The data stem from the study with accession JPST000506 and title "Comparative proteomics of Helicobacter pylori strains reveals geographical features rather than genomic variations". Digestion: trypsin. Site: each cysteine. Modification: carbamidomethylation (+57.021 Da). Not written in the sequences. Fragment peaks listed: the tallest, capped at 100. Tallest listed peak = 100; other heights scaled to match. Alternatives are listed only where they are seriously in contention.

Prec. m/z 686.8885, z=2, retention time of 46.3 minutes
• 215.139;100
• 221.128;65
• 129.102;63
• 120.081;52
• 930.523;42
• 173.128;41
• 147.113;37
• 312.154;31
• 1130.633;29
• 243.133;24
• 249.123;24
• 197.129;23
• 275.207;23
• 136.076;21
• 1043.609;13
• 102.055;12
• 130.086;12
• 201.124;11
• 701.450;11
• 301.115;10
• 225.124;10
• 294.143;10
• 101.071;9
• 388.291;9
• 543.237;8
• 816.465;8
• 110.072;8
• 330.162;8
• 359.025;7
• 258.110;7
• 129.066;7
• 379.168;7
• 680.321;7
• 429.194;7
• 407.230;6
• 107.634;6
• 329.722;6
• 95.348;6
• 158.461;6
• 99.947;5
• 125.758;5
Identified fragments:
  147.11 y1+
  275.21 y2+
  388.29 y3+
  701.45 y6+
  930.52 y8+
  1043.61 y9+
  1130.63 y10+
  243.13 b2+
  330.16 b3+
  129.10 y1-H2O+
  130.09 y1-NH3+
  225.12 b2-H2O+
  312.15 b3-H2O+
  102.06 a1+
  215.14 a2+
  173.13 int(LS-CO)
  201.12 int(LS)
  301.12 int(NDA)
  429.19 int(DAIE)
Likeliest peptide: ELSLNDAIEIKK
Confidence: 0.99
PTMs: none
Molecular formula: C60H105N15O21
Theoretical neutral mass: 1371.7609 Da
Error: +1.1 ppm
Explained intensity: 62%
From protein: tRNA hydroxylation protein P (trhP, P56113)
Protein's organism: Helicobacter pylori